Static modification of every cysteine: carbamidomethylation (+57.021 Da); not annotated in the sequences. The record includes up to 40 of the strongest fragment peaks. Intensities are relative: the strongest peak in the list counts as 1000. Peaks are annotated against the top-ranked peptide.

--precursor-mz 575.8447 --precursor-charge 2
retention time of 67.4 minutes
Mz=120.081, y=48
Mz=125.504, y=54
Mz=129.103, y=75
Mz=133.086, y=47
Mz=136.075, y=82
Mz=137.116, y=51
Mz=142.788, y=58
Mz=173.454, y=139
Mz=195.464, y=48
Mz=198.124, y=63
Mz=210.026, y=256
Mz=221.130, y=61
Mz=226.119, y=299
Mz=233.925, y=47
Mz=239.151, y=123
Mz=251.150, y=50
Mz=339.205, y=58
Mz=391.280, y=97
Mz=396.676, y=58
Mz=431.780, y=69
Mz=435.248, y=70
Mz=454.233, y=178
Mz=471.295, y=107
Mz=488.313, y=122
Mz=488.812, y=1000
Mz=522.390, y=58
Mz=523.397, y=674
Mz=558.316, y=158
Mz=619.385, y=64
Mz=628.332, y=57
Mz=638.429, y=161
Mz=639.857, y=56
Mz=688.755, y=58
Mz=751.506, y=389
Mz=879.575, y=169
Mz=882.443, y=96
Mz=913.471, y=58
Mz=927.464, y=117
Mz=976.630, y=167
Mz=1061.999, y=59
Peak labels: {"523.397": "y4+", "638.429": "y5+", "751.506": "y6+", "879.575": "y7+", "976.630": "y8+", "488.812": "y8++", "431.780": "y7-NH3++", "198.124": "internal PQ-CO", "226.119": "internal PQ", "339.205": "internal PQL", "454.233": "internal PQLD"}
Best candidate: SSPQLDPLR(+6)K(+4), firm
Elemental formula: C43[13C]6H81[2H]4N15O16
Calculated monoisotopic mass: 1149.6751 Da
Matched intensity: 58%
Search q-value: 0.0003
Source protein: Protein LSM14 homolog A (LSM14A, Q8ND56)
Protein positions: 182-191

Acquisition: Source organism: Homo sapiens. Conditions of this sample: strain: HEK293T; material: cells; extract: FLAG pull-down of PP7-tagged RNA. Protein digestion was performed with trypsin. Run on Orbitrap Fusion, fragmented with HCD.